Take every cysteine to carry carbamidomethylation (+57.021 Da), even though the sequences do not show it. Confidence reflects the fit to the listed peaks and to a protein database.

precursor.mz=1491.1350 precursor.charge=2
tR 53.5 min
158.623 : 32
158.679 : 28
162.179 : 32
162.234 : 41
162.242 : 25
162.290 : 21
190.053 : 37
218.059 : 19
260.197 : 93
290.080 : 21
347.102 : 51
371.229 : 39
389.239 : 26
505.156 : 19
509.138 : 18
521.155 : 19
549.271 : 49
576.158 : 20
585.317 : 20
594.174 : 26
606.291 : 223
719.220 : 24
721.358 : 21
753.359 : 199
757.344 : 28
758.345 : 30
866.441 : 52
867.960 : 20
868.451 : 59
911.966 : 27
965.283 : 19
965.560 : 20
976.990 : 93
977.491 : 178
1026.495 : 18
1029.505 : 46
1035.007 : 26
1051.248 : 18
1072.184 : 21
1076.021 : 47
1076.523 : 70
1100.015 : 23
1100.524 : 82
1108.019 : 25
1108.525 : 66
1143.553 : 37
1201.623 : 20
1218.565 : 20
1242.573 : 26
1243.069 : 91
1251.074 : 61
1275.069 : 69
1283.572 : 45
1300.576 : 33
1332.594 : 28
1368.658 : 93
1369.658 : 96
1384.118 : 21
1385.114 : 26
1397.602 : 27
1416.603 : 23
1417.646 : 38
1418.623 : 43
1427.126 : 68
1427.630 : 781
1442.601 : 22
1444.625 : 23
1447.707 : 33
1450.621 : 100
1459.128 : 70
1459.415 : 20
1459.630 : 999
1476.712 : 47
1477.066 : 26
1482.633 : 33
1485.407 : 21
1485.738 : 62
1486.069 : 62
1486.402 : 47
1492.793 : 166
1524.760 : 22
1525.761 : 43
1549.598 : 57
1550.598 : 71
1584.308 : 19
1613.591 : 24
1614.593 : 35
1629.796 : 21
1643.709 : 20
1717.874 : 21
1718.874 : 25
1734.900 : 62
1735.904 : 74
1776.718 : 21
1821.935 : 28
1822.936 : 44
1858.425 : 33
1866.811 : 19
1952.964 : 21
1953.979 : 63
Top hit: (+42.01)-M(+15.99)EDSMDM(+15.99)DMSPLRPQNYLFGCELK 0.65; else (+42.01)-M(+15.99)EDSM(+15.99)DMDMSPLRPQNYLFGCELK 0.25; else (+42.01)-MEDSM(+15.99)DM(+15.99)DMSPLRPQNYLFGCELK 0.05
Observed mass: 2980.255 Da
Explained peaks, taking the likeliest candidate: 190.053 -> b1 | 260.197 -> y2 | 347.102 -> internal-GCE | 371.229 -> y3-18 | 389.239 -> y3 | 509.138 -> internal-MDM(+15.99)D | 521.155 -> b4 | 549.271 -> y4 | 606.291 -> y5 | 753.359 -> y6 | 866.441 -> y7 | 867.960 -> y14^2 | 965.283 -> b8-64 | 976.990 -> y16^2 | 977.491 -> y16^2 M+1 | 1029.505 -> y8 | 1076.021 -> y18-64^2 | 1076.523 -> y18-64^2 M+1 | 1108.019 -> y18^2 | 1143.553 -> y9 | 1368.658 -> y11 | 1369.658 -> y11 M+1 | 1459.128 -> p-64^2 | 1524.760 -> y12 | 1549.598 -> b13-64 | 1550.598 -> b13-64 M+1 | 1613.591 -> b13 | 1614.593 -> b13 M+1 | 1717.874 -> y14-17 | 1718.874 -> y14-17 M+1 | 1734.900 -> y14 | 1735.904 -> y14 M+1 | 1821.935 -> y15 | 1822.936 -> y15 M+1 | 1952.964 -> y16

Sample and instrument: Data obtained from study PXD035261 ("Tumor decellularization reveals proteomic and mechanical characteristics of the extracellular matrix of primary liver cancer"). In terms of species, the sample is from Homo sapiens. Peptides were produced with trypsin as the protease. MS instrument: Orbitrap Fusion Lumos | fragmentation: HCD.